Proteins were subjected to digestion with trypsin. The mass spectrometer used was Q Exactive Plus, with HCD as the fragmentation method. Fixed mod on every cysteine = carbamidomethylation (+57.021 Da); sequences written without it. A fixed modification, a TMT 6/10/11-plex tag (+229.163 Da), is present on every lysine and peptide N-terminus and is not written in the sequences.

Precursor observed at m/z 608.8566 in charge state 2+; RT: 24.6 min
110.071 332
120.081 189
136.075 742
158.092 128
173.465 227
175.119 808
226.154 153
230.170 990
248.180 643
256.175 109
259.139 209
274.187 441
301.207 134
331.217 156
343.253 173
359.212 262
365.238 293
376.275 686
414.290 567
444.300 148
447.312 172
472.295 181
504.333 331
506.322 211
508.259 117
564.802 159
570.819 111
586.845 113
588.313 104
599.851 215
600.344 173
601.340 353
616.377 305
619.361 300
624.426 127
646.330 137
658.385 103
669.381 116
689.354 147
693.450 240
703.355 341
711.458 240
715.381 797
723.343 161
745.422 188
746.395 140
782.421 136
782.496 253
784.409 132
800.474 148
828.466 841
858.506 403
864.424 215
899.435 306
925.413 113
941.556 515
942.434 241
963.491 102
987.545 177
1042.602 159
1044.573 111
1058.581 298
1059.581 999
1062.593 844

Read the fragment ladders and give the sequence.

With a charge of 2+, the precursor at m/z 608.8566 amounts to 1215.699 Da as a neutral molecule.

With water plus a proton (19.018) as the starting point, the y ladder from the C-terminus reads:
y1 175.119: +156.101 = R
y ion 616.377: +441.258 = unidentified residues
y ion 745.422: +129.045 = E
y ion 858.506: +113.084 = L/I
MH+ - last y ion: 358.20 = E with the terminal +229.16

b ladder, read from the N-terminal end, beginning with a proton (1.007):
b1 359.212: +358.205 = E with the terminal +229.16
b2 472.295: +113.083 = L/I
b3 601.340: +129.045 = E
b4 715.381: +114.041 = N
b5 828.466: +113.085 = L/I
b6 941.556: +113.090 = L/I
b7 1042.602: +101.046 = T
From the final b ion to the full peptide (MH+, water subtracted): 156.09 = R

Result: EIENLLTR, 1215.703 Da (calculated). Telling L from I takes more than these masses.

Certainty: 0.99
Assigned peaks: 158.092 is y1-NH3, 175.119 is y1, 230.170 is tag ion, 259.139 is y2-NH3, 331.217 is a1, 359.212 is b1, 444.300 is a2, 472.295 is b2, 599.851 is precursor-H2O++, 600.344 is precursor-NH3++, 601.340 is b3, 616.377 is y5, 715.381 is b4, 745.422 is y6, 800.474 is a5, 828.466 is b5, 858.506 is y7, 941.556 is b6, 1042.602 is b7